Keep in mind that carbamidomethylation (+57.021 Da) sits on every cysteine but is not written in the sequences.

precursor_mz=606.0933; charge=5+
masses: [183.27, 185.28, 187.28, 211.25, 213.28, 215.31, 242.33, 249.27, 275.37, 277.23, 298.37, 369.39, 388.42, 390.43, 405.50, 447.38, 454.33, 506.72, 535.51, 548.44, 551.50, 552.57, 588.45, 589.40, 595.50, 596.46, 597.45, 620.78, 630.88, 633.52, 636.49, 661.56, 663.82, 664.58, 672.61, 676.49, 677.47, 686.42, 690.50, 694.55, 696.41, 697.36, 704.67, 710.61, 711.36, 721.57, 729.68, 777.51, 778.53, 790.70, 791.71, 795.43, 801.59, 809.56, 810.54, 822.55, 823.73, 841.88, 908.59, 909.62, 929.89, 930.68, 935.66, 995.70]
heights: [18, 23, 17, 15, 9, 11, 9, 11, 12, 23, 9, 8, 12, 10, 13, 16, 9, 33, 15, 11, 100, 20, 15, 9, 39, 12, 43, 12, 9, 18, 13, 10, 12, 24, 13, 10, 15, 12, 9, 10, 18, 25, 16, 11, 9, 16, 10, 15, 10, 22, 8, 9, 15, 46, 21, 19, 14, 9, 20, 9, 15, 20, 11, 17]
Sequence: none found

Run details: Source species: Homo sapiens. The proteins had been digested by trypsin. Mass spectrometer: Orbitrap Fusion Lumos. Fragmentation method: HCD. Expect fragment mass errors of up to 0.5 m/z.